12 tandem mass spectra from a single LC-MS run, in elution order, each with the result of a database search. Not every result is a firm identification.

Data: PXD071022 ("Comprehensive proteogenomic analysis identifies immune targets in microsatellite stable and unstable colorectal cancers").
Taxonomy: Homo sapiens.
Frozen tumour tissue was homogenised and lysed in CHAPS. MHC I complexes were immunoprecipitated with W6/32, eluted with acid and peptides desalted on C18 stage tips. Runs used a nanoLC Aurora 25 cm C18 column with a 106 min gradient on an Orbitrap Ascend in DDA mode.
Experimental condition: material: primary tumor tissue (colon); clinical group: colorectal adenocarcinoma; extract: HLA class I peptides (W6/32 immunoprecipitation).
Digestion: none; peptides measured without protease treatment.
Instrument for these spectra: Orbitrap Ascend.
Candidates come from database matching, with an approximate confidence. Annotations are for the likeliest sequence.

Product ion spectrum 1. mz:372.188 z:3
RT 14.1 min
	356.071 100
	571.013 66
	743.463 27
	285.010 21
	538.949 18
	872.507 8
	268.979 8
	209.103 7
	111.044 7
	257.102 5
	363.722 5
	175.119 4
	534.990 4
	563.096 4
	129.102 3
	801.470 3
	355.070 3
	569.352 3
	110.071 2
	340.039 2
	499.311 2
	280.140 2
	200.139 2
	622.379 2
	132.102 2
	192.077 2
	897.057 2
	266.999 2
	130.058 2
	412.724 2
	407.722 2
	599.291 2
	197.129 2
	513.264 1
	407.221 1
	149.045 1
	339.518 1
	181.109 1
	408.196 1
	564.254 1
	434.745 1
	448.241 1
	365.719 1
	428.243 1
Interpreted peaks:
* 132.102 = y(1)
* 209.103 = b(2)
* 280.140 = b(3)
* 408.196 = b(4)
* 513.264 = y(10)-H2O++
* 564.254 = b(6)-H2O
* 181.109 = a(2)
* 110.071 = immonium H
Interpretation: AHAQSSKADSL
ID confidence: highly likely
Mods: none
Monoisotopic mass: 1113.5415 Da
Cleavages seen: 4 of 10

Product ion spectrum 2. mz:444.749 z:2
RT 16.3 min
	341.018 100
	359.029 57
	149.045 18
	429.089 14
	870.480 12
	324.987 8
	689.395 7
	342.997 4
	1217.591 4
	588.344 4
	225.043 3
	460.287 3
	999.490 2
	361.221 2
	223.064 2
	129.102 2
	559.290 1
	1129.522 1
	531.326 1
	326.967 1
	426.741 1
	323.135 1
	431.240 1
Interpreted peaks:
* 361.221 = y(3)
* 460.287 = y(4)
* 531.326 = y(5)
* 588.344 = y(6)
* 689.395 = y(7)
Interpretation: QATGAVVSR
ID confidence: highly likely
Mods: none
Monoisotopic mass: 887.4825 Da
Cleavages seen: 5 of 8

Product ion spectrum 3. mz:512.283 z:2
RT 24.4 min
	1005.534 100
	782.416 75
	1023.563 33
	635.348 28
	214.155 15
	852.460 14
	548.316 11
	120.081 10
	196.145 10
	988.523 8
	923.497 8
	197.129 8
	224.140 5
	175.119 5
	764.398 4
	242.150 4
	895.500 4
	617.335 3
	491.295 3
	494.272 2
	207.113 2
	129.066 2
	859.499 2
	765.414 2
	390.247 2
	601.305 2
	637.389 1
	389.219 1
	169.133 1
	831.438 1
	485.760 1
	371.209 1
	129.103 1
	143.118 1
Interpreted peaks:
* 175.119 = y(1)
* 390.247 = y(3)
* 491.295 = y(4)
* 548.316 = y(5)
* 635.348 = y(6)
* 782.416 = y(7)
* 895.500 = y(8)
* 242.150 = b(2)
* 389.219 = b(3)
* 617.335 = y(6)-H2O
* 764.398 = y(7)-H2O
* 224.140 = b(2)-H2O
* 371.209 = b(3)-H2O
* 831.438 = b(8)-H2O
* 214.155 = a(2)
* 1023.563 = precursor
* 120.081 = immonium F
Interpretation: QIFSGTSKR
ID confidence: almost certain
Mods: none
Monoisotopic mass: 1022.5509 Da
Cleavages seen: 7 of 8

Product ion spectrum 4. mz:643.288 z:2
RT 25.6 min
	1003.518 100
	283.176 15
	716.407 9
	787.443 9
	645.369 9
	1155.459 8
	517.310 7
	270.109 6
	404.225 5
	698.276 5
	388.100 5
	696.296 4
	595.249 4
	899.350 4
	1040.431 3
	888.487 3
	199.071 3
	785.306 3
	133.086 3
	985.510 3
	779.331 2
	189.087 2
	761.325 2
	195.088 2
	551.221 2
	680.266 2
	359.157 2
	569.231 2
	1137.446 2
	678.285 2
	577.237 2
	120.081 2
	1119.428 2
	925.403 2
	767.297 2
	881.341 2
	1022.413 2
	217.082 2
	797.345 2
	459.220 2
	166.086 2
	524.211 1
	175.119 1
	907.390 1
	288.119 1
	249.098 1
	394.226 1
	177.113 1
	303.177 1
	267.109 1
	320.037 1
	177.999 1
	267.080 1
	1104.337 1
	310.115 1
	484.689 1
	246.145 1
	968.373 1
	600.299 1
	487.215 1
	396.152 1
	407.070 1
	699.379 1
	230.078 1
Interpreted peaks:
* 246.145 = y(2)
* 267.109 = b(2)
* 396.152 = b(3)
* 524.211 = b(4)
* 595.249 = b(5)
* 696.296 = b(6)
* 797.345 = b(7)
* 925.403 = b(8)
* 1040.431 = b(9)
* 249.098 = b(2)-H2O
* 577.237 = b(5)-H2O
* 678.285 = b(6)-H2O
* 779.331 = b(7)-H2O
* 907.390 = b(8)-H2O
* 1022.413 = b(9)-H2O
* 1137.446 = b(10)-NH3
* 569.231 = b(10)-NH3++
Interpretation: EHEQATTQDNL
ID confidence: highly likely
Mods: none
Monoisotopic mass: 1284.5582 Da
Cleavages seen: 8 of 10

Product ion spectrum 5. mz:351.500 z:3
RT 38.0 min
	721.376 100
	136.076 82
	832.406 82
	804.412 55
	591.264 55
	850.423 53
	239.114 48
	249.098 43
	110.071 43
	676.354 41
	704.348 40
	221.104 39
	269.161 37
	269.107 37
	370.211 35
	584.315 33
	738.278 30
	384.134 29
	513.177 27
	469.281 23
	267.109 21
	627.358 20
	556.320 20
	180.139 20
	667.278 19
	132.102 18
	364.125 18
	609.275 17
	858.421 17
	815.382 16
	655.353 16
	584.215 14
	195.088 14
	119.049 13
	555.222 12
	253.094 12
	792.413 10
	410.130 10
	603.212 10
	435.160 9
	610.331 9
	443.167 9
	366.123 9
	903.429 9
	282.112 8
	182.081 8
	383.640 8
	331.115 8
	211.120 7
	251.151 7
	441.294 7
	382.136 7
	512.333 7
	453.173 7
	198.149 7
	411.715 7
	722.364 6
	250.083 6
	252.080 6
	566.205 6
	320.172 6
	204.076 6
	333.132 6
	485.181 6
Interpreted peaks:
* 132.102 = y(1)
* 269.161 = y(2)
* 370.211 = y(3)
* 469.281 = y(4)
* 269.107 = b(2)
* 384.134 = b(3)
* 513.177 = b(4)
* 584.215 = b(5)
* 251.151 = y(2)-H2O
* 903.429 = y(8)-H2O
* 366.123 = b(3)-H2O
* 566.205 = b(5)-H2O
* 485.181 = a(4)
* 364.125 = internal-HDE-H2O
* 382.136 = internal-HDE
* 453.173 = internal-HDEA
* 110.071 = immonium H
Interpretation: MHDEAVTHL
ID confidence: almost certain
Mods: none
Monoisotopic mass: 1051.4757 Da
Cleavages seen: 7 of 8

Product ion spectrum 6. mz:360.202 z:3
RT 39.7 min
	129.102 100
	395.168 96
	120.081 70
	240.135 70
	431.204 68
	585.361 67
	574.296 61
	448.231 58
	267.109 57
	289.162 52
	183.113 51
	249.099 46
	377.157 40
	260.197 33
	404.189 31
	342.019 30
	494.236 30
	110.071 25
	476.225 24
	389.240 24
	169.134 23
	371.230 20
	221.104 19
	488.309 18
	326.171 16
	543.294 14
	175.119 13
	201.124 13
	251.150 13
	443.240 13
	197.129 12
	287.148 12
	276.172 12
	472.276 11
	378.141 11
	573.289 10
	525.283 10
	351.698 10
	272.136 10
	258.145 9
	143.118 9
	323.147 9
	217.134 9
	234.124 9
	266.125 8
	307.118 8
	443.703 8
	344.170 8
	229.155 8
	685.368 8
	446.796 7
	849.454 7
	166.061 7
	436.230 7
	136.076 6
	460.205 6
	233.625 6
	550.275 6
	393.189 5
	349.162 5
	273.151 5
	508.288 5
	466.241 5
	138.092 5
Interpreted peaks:
* 260.197 = y(2)
* 389.240 = y(3)
* 488.309 = y(4)
* 585.361 = y(5)
* 267.109 = b(2)
* 395.168 = b(3)
* 494.236 = b(4)
* 371.230 = y(3)-H2O
* 249.099 = b(2)-H2O
* 377.157 = b(3)-H2O
* 378.141 = b(3)-NH3
* 476.225 = b(4)-H2O
* 466.241 = a(4)
* 326.171 = internal-PVE
* 110.071 = immonium H
Interpretation: EHQVPVEKL
ID confidence: almost certain
Mods: none
Monoisotopic mass: 1077.5819 Da
Cleavages seen: 6 of 8

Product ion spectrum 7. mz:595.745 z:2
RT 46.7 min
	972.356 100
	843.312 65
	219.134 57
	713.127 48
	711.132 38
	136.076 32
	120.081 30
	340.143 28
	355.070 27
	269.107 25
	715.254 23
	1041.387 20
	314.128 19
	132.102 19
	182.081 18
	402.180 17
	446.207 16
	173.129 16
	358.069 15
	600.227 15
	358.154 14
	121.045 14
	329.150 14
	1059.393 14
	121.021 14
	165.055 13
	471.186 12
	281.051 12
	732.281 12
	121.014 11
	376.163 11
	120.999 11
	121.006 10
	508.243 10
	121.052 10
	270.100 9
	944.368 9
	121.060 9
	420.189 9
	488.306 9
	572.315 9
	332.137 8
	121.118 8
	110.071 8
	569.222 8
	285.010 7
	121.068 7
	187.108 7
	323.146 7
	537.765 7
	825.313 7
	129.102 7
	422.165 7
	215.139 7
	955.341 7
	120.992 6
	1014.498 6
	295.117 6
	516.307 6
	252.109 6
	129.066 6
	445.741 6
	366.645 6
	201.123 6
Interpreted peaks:
* 132.102 = y(1)
* 219.134 = y(2)
* 269.107 = b(2)
* 340.143 = b(3)
* 471.186 = b(4)
* 600.227 = b(5)
* 715.254 = b(6)
* 843.312 = b(7)
* 422.165 = b(7)++
* 972.356 = b(8)
* 1059.393 = b(9)
* 201.123 = y(2)-H2O
* 1041.387 = b(9)-H2O
* 110.071 = immonium H
Interpretation: MHAMEDQESL
ID confidence: almost certain
Mods: none
Monoisotopic mass: 1189.4744 Da
Cleavages seen: 8 of 9

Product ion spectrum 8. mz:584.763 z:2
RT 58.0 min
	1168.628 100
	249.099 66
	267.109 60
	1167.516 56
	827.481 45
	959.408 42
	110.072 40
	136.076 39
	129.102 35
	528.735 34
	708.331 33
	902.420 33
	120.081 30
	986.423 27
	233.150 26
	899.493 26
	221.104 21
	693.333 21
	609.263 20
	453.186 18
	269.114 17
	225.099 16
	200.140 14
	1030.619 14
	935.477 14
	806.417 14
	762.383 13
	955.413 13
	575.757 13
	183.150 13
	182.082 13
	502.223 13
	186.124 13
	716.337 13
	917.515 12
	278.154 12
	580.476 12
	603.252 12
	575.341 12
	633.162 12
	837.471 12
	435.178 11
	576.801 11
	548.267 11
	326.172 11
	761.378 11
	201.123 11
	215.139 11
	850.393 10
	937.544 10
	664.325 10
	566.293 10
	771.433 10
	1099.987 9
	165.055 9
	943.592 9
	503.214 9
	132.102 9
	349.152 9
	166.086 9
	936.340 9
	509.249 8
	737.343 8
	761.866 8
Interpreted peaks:
* 166.086 = y(1)
* 603.252 = y(5)
* 716.337 = y(6)
* 902.420 = y(7)
* 267.109 = b(2)
* 453.186 = b(3)
* 502.223 = b(8)++
* 249.099 = b(2)-H2O
* 435.178 = b(3)-H2O
* 548.267 = b(4)-H2O
* 575.757 = precursor-H2O++
* 110.072 = immonium H
* 120.081 = immonium F
Interpretation: EHWIGHENF
ID confidence: almost certain
Mods: none
Monoisotopic mass: 1167.5098 Da
Cleavages seen: 4 of 8

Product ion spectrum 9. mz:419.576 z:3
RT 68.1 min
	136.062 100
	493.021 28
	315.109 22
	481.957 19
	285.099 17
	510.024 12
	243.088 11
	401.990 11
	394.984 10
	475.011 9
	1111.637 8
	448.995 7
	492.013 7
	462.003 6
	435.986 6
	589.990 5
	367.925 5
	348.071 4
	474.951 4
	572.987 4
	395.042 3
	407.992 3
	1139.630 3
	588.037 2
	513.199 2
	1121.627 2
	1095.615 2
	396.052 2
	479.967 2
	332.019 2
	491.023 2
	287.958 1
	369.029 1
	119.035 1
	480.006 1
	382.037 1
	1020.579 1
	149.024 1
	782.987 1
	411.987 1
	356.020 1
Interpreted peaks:
* 1139.630 = b(9)
* 1020.579 = b(8)-H2O
* 1121.627 = b(9)-H2O
* 1111.637 = a(9)
Interpretation: RPIWLRESTV
ID confidence: about even

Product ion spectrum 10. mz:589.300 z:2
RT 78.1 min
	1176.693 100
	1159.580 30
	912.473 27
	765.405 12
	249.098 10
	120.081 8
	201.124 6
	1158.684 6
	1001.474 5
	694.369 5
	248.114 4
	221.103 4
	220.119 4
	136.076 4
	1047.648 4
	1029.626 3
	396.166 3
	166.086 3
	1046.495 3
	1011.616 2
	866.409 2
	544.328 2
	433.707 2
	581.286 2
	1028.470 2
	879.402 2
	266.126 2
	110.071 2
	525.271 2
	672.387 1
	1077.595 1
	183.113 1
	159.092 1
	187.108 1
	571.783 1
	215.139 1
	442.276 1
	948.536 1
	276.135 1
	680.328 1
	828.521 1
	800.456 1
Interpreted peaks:
* 694.369 = y(5)
* 765.405 = y(6)
* 912.473 = y(7)
* 525.271 = y(8)++
* 266.126 = b(2)
* 1046.495 = b(8)
* 248.114 = b(2)-H2O
* 249.098 = b(2)-NH3
* 396.166 = b(3)-NH3
* 680.328 = b(6)-NH3
* 866.409 = b(7)-NH3
* 433.707 = b(7)-NH3++
* 276.135 = internal-FAG
* 110.071 = immonium H
* 120.081 = immonium F
* 136.076 = immonium Y
* 159.092 = immonium W
Interpretation: QHFAGRWYL
ID confidence: almost certain
Mods: none
Monoisotopic mass: 1176.5829 Da
Cleavages seen: 5 of 8

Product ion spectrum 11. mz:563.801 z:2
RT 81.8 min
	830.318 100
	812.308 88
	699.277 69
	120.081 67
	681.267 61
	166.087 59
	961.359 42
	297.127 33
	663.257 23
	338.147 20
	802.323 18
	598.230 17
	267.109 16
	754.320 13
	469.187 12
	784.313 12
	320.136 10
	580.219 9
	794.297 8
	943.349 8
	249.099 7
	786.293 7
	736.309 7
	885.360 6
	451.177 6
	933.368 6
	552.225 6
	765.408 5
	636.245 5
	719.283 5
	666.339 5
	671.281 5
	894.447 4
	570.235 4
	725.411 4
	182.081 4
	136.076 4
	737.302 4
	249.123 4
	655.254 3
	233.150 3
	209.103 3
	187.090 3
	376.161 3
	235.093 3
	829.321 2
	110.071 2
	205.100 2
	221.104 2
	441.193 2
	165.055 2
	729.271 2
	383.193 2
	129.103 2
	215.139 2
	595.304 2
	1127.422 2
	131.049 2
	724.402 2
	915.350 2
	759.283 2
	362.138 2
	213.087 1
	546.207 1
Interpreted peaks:
* 233.150 = y(2)
* 595.304 = b(5)
* 666.339 = b(6)
* 765.408 = b(7)
* 894.447 = b(8)
* 215.139 = y(2)-H2O
* 110.071 = immonium H
Interpretation: MHINVAVETL
ID confidence: highly likely
Mods: none
Monoisotopic mass: 1125.5852 Da
Cleavages seen: 4 of 9
Probable co-eluting peptide: EHAMETMMF (2+), giving y(1) 166.087, b(2) 267.109, y(2) 297.127, b(3) 338.147, b(4) 469.187, b(5) 598.230, b(6) 699.277, b(7) 830.318, b(8) 961.359

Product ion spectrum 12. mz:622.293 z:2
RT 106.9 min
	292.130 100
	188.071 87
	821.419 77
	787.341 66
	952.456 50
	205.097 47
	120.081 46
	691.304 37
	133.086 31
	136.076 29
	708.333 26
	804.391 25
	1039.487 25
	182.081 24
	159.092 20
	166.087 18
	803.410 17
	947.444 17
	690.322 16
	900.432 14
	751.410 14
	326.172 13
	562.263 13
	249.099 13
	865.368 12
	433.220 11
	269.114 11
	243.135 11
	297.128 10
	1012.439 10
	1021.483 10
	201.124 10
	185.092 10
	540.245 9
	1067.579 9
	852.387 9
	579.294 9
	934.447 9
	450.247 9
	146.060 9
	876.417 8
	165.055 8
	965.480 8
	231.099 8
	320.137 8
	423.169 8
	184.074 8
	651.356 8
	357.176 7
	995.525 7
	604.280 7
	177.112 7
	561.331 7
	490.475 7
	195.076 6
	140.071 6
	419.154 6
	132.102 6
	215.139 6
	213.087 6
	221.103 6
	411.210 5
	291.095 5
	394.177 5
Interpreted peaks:
* 205.097 = y(1)
* 292.130 = y(2)
* 423.169 = y(3)
* 450.247 = b(4)
* 579.294 = b(5)
* 708.333 = b(6)
* 821.419 = b(7)
* 411.210 = b(7)++
* 952.456 = b(8)
* 1039.487 = b(9)
* 249.099 = b(2)-NH3
* 320.137 = b(3)-NH3
* 433.220 = b(4)-NH3
* 562.263 = b(5)-NH3
* 690.322 = b(6)-H2O
* 691.304 = b(6)-NH3
* 803.410 = b(7)-H2O
* 804.391 = b(7)-NH3
* 934.447 = b(8)-H2O
* 1021.483 = b(9)-H2O
* 215.139 = internal-LE-CO
* 243.135 = internal-LE
* 159.092 = immonium W
Interpretation: QHALEELMSW
ID confidence: almost certain
Mods: none
Monoisotopic mass: 1242.5703 Da
Cleavages seen: 6 of 9